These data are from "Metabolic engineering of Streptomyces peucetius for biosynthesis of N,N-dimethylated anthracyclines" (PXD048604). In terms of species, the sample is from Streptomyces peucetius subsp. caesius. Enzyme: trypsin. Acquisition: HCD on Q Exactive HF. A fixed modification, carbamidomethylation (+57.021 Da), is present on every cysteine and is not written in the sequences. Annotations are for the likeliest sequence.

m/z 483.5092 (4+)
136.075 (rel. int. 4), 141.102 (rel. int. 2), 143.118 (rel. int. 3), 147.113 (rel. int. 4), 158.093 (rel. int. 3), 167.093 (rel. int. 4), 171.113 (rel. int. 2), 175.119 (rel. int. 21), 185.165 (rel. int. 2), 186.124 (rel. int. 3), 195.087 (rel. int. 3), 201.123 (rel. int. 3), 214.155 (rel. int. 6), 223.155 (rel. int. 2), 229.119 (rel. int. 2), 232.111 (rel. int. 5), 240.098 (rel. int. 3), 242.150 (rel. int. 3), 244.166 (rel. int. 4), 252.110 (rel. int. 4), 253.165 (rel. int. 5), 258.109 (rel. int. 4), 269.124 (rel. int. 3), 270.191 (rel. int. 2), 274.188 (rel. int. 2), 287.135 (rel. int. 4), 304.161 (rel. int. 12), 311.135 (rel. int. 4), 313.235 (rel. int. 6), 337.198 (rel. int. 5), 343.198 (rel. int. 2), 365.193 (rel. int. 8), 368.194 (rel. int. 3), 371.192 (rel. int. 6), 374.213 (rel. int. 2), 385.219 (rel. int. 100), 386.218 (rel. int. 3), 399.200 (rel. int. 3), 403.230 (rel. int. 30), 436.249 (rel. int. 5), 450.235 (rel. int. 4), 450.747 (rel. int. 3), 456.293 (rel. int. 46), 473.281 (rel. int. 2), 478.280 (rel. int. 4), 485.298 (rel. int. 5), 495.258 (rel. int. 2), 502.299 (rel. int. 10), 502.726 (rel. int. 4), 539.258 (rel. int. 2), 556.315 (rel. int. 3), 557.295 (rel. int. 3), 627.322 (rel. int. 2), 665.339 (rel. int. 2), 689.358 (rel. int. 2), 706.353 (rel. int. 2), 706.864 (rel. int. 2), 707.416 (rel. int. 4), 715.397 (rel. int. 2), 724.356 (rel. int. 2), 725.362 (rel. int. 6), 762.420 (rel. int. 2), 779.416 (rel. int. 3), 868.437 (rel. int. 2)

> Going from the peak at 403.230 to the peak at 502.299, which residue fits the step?
Difference 99.069, in line with valine (V) (residue mass 99.068).

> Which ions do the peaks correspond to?
175.119 y1, 304.161 y2, 403.230 y3, 502.299 y4, 171.113 b2, 365.193 b4, 478.280 b5, 762.420 b8, 557.295 b11²⁺, 158.093 y1-NH3, 287.135 y2-NH3, 385.219 y3-H2O, 627.322 b13-H2O²⁺, 706.353 b15-H2O²⁺, 143.118 a2, 337.198 a4, 167.093 int. GH-CO, 195.087 int. GH, 201.123 int. TV, 229.119 int. VE, 252.110 int. GGH

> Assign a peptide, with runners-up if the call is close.
1. LGGHIVQGHVDGTGTVVER	secure

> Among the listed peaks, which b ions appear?
b2, b4, b5, b8 and b11.

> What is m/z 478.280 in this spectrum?
The peak at m/z 478.280 is assigned to b5, which represents the first 5 residues (LGGHI), charge 1+.

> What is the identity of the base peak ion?
The m/z 385.219 peak is y3-H2O, meaning the last 3 residues (VER), charge 1+ after loss of water.